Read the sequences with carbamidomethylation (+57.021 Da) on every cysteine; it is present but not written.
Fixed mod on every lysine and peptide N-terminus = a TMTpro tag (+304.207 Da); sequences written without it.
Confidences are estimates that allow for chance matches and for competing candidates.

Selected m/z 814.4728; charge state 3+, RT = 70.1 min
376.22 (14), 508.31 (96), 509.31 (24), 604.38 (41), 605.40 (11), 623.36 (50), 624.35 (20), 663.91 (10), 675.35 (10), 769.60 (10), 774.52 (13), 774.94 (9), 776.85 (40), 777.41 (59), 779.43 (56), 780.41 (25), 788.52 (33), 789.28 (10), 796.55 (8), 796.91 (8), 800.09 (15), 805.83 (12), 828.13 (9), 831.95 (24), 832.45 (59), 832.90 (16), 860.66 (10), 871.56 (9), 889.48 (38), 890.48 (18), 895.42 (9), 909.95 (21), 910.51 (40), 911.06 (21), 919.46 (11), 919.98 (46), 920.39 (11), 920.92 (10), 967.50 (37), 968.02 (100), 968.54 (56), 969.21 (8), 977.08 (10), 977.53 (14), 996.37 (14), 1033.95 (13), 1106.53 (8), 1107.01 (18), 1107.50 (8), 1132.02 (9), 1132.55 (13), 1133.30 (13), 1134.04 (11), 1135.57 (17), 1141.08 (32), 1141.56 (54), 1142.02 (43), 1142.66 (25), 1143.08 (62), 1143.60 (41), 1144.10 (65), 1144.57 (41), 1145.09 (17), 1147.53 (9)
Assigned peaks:
376.22,b1
508.31,y2
509.31,y2 M+1
604.38,b3
605.40,b3 M+1
623.36,y3
624.35,y3 M+1
663.91,y7^2
675.35,b4
774.52,b9^2
777.41,y9^2
779.43,y5
780.41,y5 M+1
788.52,b5
832.45,b10^2
860.66,b11^2
871.56,b6-H2O
889.48,b6
890.48,b6 M+1
909.95,b12^2
919.98,y12^2
968.02,b13^2
977.53,y13^2
996.37,b14^2
Best match: ALDALTPEKDGVDGK
Confidence in the match: 99%
Next best: none
Precursor error: -1.2 ppm; Explained intensity: 48%; Protein: Neopullulanase / Maltodextrin glucosidase (KY5_2221c, A0A291Q692); Position in protein: 527-541; Precursor neutral mass: 2440.397 Da; Stretches of unproven order: P7-E8

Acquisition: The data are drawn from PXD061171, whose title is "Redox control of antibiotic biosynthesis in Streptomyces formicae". The specimen is from Streptomyces formicae. Recorded for this sample: material: whole-cell biomass; medium: SFM agar; time: 5 days growth. Protease: trypsin. Note that the data were acquired on Orbitrap Eclipse with CID fragmentation. Fragment masses are of low resolution, good to about 0.5 m/z.